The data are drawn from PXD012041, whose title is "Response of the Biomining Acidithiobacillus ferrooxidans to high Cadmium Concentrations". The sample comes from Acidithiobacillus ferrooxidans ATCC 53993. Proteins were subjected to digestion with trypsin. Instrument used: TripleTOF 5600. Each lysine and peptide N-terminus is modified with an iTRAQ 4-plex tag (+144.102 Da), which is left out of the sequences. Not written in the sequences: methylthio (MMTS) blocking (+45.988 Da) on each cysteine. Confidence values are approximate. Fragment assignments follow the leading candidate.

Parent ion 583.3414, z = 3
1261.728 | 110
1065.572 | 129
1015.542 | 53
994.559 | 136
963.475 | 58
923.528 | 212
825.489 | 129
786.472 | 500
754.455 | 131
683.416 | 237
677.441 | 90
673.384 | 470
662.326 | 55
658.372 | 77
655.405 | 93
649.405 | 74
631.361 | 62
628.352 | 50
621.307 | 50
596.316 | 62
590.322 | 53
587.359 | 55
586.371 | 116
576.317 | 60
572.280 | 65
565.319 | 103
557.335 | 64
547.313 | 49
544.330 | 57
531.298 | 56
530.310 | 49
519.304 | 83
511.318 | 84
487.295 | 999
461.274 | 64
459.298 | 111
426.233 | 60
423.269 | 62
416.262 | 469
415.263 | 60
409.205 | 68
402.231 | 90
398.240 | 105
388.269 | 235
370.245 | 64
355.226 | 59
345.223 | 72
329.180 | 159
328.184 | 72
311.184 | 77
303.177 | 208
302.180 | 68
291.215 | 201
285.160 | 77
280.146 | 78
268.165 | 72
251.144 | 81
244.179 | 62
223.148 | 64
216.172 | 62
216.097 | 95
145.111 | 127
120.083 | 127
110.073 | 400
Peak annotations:
345.223 y3
586.371 y5
673.384 y6
786.472 y7
923.528 y8
994.559 y9
1261.728 y12
631.361 y12++
303.177 b2
416.262 b3
487.295 b4
683.416 b6
754.455 b7
825.489 b8
658.372 y13-NH3++
388.269 a3
459.298 a4
216.097 int. SQ
268.165 int. APV
329.180 int. LSQ
110.073 imm(H)
Plausible peptides: {"ASLAPVAAHLSQLLGR": "99%"}
Mods: only the fixed ones
Chemical formula: C75[13C]3H134N23[15N]O21
Precursor error: -11.6 ppm
Matched intensity: 61%
Backbone bonds with an ion: 10 of 15
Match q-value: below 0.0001
Protein: Phosphoglycerate kinase (pgk, B5ERJ0)
Taxon: Acidithiobacillus ferrooxidans
Observed mass: 1747.002 Da